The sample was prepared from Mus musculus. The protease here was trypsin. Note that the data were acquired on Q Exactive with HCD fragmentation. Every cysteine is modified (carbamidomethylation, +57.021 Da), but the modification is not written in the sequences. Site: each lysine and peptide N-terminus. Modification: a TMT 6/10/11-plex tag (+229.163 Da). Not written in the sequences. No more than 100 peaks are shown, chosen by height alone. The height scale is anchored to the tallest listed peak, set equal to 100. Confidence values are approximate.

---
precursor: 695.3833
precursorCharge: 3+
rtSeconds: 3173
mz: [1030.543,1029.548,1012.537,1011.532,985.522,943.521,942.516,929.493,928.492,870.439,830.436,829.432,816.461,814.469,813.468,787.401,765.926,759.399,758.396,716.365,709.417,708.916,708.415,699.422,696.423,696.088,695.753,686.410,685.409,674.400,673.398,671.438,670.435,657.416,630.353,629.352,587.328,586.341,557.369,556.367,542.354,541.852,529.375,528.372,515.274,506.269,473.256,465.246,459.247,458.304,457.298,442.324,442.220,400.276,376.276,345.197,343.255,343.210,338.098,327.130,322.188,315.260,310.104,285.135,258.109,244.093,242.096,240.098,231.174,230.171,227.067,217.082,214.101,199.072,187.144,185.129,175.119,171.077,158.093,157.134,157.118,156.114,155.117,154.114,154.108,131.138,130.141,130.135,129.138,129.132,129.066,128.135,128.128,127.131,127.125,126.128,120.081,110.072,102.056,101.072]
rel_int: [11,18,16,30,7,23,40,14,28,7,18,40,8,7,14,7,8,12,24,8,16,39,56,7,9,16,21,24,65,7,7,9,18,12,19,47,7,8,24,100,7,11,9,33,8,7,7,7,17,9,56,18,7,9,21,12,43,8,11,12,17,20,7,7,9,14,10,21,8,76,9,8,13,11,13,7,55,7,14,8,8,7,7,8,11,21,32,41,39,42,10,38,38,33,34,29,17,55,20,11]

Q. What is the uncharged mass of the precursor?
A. 2083.128 Da [(m/z − 1.00728) × 3].

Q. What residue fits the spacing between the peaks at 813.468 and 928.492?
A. With a residue mass of 115.027, aspartate (D) matches the gap of 115.024.

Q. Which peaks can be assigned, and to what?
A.
Q immonium	101.072
E immonium	102.056
H immonium	110.072
F immonium	120.081
tag reporter	126.128
tag reporter	127.125
tag reporter	127.131
tag reporter	128.128
tag reporter	128.135
tag reporter	129.132
tag reporter	129.138
tag reporter	130.135
tag reporter	130.141
tag reporter	131.138
internal LA-CO	157.134
y1-NH3	158.093
y1	175.119
internal LA	185.129
internal DT-H2O	199.072
internal DT	217.082
whole tag	230.171
whole tag M+1	231.174
internal QD	244.093
internal Q(+0.98)Q	258.109
internal HF	285.135
a1	315.260
y2	322.188
b1	343.255
b2	400.276
y3-NH3	442.220
b3	457.298
b3 M+1	458.304
y3	459.247
a4	528.372
a4 M+1	529.375
b4	556.367
b4 M+1	557.369
y5	629.352
y5 M+1	630.353
a5	657.416
b5	685.409
b5 M+1	686.410
y6	758.396
y6 M+1	759.399
b6	813.468
b6 M+1	814.469
y7	829.432
y7 M+1	830.436
b7	928.492
b7 M+1	929.493
y8	942.516
y8 M+1	943.521
b8-H2O	1011.532
b8-H2O M+1	1012.537
b8	1029.548
b8 M+1	1030.543

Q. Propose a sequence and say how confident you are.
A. IGGVQ(+0.98)QDTILAEGLHFR, 98%

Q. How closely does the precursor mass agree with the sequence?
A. The theoretical m/z is 695.3828, which gives an error of +0.8 ppm.

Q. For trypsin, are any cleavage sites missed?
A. No missed sites.

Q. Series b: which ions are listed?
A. b1, b2, b3, b4, b5, b6, b7 and b8.